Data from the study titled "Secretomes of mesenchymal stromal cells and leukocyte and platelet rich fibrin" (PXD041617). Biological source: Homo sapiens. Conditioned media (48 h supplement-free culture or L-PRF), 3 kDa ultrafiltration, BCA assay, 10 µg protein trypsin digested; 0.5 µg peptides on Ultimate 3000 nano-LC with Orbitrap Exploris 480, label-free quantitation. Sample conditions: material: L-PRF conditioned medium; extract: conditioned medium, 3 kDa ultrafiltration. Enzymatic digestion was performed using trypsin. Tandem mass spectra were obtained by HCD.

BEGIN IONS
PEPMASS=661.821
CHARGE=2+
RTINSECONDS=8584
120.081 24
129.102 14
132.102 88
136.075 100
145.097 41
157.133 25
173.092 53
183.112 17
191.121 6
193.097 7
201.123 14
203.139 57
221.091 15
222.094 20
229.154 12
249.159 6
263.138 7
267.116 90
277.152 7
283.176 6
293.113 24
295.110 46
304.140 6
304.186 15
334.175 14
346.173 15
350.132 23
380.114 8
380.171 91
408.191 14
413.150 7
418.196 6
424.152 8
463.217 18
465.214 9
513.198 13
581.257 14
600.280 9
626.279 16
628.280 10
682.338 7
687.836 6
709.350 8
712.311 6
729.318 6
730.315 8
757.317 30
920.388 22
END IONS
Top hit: MYLGYEYVTAI - 0.99
Modified residues: none
Molecular formula: C63H91N11O18S
Monoisotopic mass: 1321.6264 Da
Species: Homo sapiens
Residues the ladder does not order: M1-Y2
Explained peaks: y1+ = 132.10; y2+ = 203.14; y3+ = 304.19; b2+ = 295.11; b3+ = 408.19; b4+ = 465.21; b5+ = 628.28; b6+ = 757.32; b7+ = 920.39; a2+ = 267.12; a5+ = 600.28; internal-TA-CO = 145.10; internal-TA = 173.09; internal-VT-H2O = 183.11; internal-GY-CO = 193.10; internal-VT = 201.12; internal-GY = 221.09; internal-YL-CO = 249.16; internal-YV = 263.14; internal-YL = 277.15; internal-YE = 293.11; internal-YLG = 334.18; internal-GYE = 350.13; internal-LGYE = 463.22; internal-GYEY = 513.20; Y immonium = 136.08